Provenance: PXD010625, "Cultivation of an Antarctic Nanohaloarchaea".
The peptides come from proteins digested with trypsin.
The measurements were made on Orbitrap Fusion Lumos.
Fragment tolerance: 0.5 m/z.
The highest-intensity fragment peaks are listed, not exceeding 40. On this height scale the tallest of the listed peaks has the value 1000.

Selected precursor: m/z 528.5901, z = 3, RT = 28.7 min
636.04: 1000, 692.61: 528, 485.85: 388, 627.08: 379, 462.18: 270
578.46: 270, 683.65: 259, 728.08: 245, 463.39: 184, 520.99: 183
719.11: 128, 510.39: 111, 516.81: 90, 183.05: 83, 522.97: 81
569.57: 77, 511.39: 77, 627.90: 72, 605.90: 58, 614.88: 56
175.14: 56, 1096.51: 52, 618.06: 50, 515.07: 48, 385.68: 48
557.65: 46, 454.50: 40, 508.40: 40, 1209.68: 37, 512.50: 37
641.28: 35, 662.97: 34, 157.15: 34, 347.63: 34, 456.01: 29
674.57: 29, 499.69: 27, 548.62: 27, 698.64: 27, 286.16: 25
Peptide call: (ac)-SALDDDGYRAFRR, 99%
Modified residues: acetylation on the N-terminus
Elemental formula: C67H102N22O23
Monoisotopic mass: 1582.7488 Da
Error: -0.2 ppm
Bonds covered: 6 of 12
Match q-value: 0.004
Residues the ladder does not order: D6-R12
Identified fragments: 636.04 y10++, 692.61 y11++, 485.85 y12+++, 627.08 b11++ or y10-H2O++, 462.18 y11+++, 578.46 y9++, 683.65 y11-H2O++ or y11-NH3++, 728.08 y12++, 520.99 y8++, 719.11 y12-H2O++, 183.05 b2-H2O, 522.97 precursor-H2O+++, 175.14 y1, 641.28 b6-H2O, 157.15 y1-H2O, 347.63 y8+++, 286.16 a3